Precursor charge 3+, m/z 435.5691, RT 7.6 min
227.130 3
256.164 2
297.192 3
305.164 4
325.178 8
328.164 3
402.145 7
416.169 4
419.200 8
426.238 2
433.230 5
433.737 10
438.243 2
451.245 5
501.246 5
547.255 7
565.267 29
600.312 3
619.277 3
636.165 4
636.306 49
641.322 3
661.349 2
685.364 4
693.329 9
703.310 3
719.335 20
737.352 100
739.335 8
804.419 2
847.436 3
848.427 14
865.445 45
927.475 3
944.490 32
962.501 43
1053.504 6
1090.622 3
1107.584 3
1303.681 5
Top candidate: DKVPKTAENFR 90%
Modifications: none | Molecular formula: C57H93N17O18 | Mass error: -2.3 ppm | Explained intensity: 78% | Neutral mass: 1303.685 Da | Order taken from the database: D1-V3, E8-R11
Marked peaks: 305.164 (y2-NH3); 419.200 (y3-NH3); 426.238 (b8-H2O(2+)); 433.230 (y7(2+)); 547.255 (y4-H2O); 565.267 (y4); 619.277 (y5-NH3); 636.306 (y5); 641.322 (int. PKTAEN); 719.335 (y6-H2O); 737.352 (y6); 847.436 (y7-H2O); 848.427 (y7-NH3); 865.445 (y7); 944.490 (y8-H2O); 962.501 (y8)

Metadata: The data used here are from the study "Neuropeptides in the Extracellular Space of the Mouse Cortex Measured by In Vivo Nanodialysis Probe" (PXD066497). Sample species: Mus musculus. Peptides analyzed as is, no protease digest. Data acquired on timsTOF Pro.